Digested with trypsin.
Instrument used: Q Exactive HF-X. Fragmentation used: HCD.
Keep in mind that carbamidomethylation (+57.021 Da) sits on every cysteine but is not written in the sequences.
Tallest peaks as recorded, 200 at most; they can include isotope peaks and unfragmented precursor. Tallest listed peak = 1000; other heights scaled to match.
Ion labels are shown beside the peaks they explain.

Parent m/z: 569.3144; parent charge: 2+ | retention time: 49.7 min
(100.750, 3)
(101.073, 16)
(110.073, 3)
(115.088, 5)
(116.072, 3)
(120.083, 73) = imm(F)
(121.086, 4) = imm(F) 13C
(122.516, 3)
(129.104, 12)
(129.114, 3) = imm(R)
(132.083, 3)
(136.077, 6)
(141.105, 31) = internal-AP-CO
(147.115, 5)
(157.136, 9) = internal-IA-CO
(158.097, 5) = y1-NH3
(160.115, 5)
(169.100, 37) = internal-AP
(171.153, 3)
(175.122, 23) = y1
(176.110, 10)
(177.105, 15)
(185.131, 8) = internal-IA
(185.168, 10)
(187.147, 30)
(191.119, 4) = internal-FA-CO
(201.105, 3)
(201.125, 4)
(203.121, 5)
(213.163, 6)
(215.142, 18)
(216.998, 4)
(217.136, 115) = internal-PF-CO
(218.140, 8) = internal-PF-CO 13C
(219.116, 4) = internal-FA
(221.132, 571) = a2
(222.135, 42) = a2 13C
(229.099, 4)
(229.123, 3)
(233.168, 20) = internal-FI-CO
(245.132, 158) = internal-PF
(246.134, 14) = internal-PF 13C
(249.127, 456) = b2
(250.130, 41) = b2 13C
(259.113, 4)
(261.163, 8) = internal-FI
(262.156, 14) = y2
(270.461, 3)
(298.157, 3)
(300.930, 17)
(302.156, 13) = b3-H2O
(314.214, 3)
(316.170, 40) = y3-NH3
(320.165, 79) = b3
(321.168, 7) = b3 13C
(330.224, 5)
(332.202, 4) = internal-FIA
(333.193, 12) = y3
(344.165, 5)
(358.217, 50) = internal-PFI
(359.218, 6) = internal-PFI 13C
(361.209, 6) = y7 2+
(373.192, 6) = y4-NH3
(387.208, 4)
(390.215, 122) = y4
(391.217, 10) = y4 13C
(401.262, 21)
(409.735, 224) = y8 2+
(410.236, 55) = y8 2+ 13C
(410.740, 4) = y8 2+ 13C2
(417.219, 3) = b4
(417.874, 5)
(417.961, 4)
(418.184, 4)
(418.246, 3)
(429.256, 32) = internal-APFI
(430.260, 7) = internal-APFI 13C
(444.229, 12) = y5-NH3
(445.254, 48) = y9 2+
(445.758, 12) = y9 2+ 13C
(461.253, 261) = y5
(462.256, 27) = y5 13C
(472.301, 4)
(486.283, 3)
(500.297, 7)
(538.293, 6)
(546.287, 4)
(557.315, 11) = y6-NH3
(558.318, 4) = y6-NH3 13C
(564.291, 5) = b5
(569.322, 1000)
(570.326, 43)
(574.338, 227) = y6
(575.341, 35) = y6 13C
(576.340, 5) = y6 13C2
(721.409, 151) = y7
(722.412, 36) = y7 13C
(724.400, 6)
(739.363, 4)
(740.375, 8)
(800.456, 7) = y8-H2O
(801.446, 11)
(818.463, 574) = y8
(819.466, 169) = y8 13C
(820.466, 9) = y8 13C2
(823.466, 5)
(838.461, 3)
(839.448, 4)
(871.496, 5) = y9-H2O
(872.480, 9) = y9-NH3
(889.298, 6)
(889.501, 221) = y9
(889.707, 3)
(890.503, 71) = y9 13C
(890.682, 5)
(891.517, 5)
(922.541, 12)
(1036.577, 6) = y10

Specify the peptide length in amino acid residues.
11 residues.

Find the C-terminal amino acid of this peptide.
Arginine, symbol R.

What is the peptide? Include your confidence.
TFAPFIAGASR
Confidence: 99%
Likely interfering peptide: TIVVEIATYK (2+, m/z 568.84): y1 (147.115), b2 (215.142), b3 (314.214), y6 (724.400), y7 (823.466), y8 (922.541)